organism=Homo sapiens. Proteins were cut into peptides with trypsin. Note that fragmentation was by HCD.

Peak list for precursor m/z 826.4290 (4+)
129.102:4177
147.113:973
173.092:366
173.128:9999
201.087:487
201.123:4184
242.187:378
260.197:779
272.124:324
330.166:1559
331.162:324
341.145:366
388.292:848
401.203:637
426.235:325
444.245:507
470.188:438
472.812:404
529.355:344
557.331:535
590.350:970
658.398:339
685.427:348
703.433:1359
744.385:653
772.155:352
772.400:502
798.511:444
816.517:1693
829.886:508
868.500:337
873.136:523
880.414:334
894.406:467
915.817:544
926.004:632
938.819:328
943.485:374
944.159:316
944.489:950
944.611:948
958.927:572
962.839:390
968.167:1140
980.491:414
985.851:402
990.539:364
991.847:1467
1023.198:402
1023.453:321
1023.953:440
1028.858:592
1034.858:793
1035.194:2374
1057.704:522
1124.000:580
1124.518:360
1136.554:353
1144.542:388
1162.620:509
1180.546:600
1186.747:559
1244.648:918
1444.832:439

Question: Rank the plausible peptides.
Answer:
  SLEAASEKYSEKEDKYEEEIKLLSDKLK	99%

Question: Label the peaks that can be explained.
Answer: y1 at 147.113 | y2 at 260.197 | y3 at 388.292 | y5 at 590.350 | y6 at 703.433 | y7 at 816.517 | y8 at 944.611 | y8++ at 472.812 | y9 at 1057.704 | y9++ at 529.355 | y10 at 1186.747 | y11++ at 658.398 | y12 at 1444.832 | y14++ at 868.500 | y15++ at 926.004 | y16++ at 990.539 | y19++ at 1162.620 | y23+++ at 944.489 | y24+++ at 968.167 | y25+++ at 991.847 | y26+++ at 1034.858 | b2 at 201.123 | b3 at 330.166 | b4 at 401.203 | y1-H2O at 129.102 | y2-H2O at 242.187 | y6-H2O at 685.427 | y7-H2O at 798.511 | a2 at 173.128 | internal EA-CO at 173.092 | internal EA at 201.087 | internal EAA at 272.124 | internal SDK at 331.162 | internal LSDK at 444.245 | y26+++ 13C at 1035.194

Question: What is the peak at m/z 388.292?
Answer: The m/z 388.292 peak is y3, meaning the last 3 residues (KLK), charge 1+.

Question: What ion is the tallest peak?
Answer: m/z 173.128: a2, the first 2 residues (SL), charge 1+, minus CO.